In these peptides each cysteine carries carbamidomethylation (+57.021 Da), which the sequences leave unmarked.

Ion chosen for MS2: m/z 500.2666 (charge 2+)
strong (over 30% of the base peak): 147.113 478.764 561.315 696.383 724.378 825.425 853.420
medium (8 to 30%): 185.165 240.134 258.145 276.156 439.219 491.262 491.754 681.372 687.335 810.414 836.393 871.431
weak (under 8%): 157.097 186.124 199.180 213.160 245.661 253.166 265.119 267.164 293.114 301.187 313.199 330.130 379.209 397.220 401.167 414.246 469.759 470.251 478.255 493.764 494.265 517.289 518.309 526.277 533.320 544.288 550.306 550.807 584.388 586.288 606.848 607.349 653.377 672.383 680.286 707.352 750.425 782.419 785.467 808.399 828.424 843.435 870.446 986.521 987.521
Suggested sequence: [Carbamyl]-LRTFYEK
Assignment confidence: strong
PTMs: carbamylation on the N-terminus
Molecular formula: C46H70N12O13
Calculated monoisotopic mass: 998.5185 Da
Precursor error: +0.1 ppm
Share of listed intensity explained: 70%
Cleavages seen: 6 of 6
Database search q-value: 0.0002
Neutral mass: 998.519 Da
Order not fixed by the main ion series: none
Peak identities:
147.113  y1
157.097  b1
258.145  y2-H2O
265.119  int YE-CO
276.156  y2
293.114  int YE
313.199  b2
397.220  b3-NH3
414.246  b3
439.219  y3
491.262  p-H2O²⁺
491.754  p-NH3²⁺
533.320  a4
544.288  b4-NH3
561.315  b4
586.288  y4
687.335  y5
696.383  a5
707.352  b5-NH3
724.378  b5
825.425  y6-H2O
836.393  b6-NH3
843.435  y6
853.420  b6

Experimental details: The study's record names Homo sapiens and Mus musculus. Sample conditions: genotype: JMJD5 wild type. The digest was prepared with trypsin. Fragmentation by HCD; spectra measured on Orbitrap Fusion Lumos.